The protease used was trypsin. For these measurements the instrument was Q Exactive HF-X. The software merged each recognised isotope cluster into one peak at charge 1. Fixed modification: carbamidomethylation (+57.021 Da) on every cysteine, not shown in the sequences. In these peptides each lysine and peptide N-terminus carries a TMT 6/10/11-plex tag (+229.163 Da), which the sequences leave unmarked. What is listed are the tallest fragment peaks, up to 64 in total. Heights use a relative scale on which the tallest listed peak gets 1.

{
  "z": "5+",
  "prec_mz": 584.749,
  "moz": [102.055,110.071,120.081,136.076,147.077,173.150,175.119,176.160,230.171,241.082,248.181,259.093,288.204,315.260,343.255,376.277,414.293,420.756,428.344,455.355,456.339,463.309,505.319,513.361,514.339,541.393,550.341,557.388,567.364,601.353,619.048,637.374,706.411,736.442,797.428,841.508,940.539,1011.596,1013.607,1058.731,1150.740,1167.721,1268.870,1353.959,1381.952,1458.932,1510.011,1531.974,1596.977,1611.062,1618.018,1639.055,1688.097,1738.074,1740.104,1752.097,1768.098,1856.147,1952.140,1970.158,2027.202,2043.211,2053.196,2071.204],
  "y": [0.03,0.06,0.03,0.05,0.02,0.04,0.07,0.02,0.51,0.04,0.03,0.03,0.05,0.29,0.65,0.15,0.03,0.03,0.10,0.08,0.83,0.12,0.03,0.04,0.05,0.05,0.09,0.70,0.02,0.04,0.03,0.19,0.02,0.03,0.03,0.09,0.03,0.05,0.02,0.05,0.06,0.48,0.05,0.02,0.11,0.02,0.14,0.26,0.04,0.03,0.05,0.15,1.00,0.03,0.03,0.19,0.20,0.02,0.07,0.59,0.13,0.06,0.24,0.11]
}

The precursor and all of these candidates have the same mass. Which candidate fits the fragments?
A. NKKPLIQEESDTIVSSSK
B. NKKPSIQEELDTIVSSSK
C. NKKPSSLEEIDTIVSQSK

Choice A (NKKPLIQEESDTIVSSSK). Matching the b and y ions to the spectrum gives 14 for A, 9 for B and 3 for C.

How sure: near certain
Fragment assignments: 1970.158 b_11 | 230.171 tag ion | 2053.196 b_12-H2O | 1768.098 b_9 | 637.374 y_4 | 376.277 y_1 | 1639.055 b_8 | 1510.011 b_7 | 463.309 y_2 | 1381.952 b_6 | 2071.204 b_12 | 550.341 y_3 | 1952.140 b_11-H2O | 2043.211 a_12 | 1058.731 b_3 | 1268.870 b_5 | 619.048 b_10³⁺ | 1740.104 a_9 | 736.442 y_5 | 102.055 imm E | 1611.062 a_8 | 1353.959 a_6